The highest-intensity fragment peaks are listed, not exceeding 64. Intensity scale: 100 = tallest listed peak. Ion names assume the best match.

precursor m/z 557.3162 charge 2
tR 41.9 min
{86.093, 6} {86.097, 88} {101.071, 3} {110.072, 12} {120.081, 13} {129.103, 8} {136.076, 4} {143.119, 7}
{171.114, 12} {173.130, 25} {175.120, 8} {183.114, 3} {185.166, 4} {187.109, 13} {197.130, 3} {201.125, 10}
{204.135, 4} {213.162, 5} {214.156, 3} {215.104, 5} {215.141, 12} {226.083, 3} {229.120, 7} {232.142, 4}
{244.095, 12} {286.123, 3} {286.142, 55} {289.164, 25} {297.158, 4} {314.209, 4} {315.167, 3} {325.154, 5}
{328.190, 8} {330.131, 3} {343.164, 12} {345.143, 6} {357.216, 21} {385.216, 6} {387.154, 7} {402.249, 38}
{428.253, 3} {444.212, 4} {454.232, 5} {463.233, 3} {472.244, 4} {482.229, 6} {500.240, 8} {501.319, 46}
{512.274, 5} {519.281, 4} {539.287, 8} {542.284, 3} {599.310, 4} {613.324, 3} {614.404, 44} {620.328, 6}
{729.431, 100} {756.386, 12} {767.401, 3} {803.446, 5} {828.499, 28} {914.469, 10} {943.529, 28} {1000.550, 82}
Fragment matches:
- 86.097: imm L/I
- 143.119: a2
- 171.114: b2
- 175.120: y1
- 185.166: internal LV-CO
- 187.109: internal DV-CO
- 201.125: internal DL-CO
- 213.162: internal LV
- 215.104: internal DV
- 229.120: internal DL
- 232.142: y2
- 286.142: b3
- 289.164: y3
- 328.190: internal VDL
- 330.131: internal DVD
- 387.154: internal GDVD
- 402.249: y4
- 472.244: a5
- 482.229: b5-H2O
- 500.240: b5
- 501.319: y5
- 613.324: b6
- 614.404: y6
- 729.431: y7
- 828.499: y8
- 943.529: y9
- 1000.550: y10
Match: IGDVDLVIGGR (prob. 99%)
PTMs: none
Chemical formula: C48H84N14O16
Error: -1.0 ppm
Intensity explained: 72%
Backbone bonds with an ion: 10 of 10
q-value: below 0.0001
Stretches of unproven order: none

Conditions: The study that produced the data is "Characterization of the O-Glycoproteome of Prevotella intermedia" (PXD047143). The biological material was derived from Prevotella intermedia ATCC 25611 = DSM 20706. Sample conditions: strain: ATCC 25611. The protease used was trypsin. The mass spectrometer was Orbitrap Fusion Lumos.